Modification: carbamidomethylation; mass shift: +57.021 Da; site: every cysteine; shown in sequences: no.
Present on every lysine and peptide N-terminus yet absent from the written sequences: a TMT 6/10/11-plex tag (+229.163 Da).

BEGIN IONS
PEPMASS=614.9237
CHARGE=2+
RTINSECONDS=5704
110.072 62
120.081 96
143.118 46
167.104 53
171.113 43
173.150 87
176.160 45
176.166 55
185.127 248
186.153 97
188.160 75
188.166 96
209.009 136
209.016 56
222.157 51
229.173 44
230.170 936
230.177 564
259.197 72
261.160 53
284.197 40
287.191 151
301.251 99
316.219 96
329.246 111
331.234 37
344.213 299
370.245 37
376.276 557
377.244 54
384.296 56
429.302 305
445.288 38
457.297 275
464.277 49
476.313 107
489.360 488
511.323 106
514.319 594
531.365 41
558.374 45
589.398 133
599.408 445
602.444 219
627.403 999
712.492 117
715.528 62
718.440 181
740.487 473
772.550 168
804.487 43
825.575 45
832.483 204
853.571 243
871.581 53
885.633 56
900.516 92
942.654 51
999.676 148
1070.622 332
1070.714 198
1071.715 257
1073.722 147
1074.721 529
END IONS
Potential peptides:
* GGLGLILK (99%)
Monoisotopic mass: 1227.8320 Da
Precursor error: +0.7 ppm
Share of listed intensity explained: 58%
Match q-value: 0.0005
From protein: 26S proteasome non-ATPase regulatory subunit 10 (PSMD10, O75832)
Location: 214-221
Organism: Homo sapiens
Residues the ladder does not order: none
Ions assigned:
int GL-28	143.118
int GL	171.113
tag ion	230.170
a1	259.197
int LGL	284.197
b1	287.191
a2	316.219
b2	344.213
y1	376.276
a3	429.302
b3	457.297
y2	489.360
b4	514.319
a5	599.408
y3	602.444
b5	627.403
a6	712.492
y4	715.528
b6	740.487
y5	772.550
a7	825.575
b7	853.571
y6	885.633
y7	942.654

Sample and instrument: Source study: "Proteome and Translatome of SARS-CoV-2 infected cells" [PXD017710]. organism=Homo sapiens. Recorded for this sample: run type: fraction series; material: cells; fraction: 8. The peptides come from proteins digested with trypsin. Fragmentation was carried out by HCD, with Q Exactive HF as the instrument.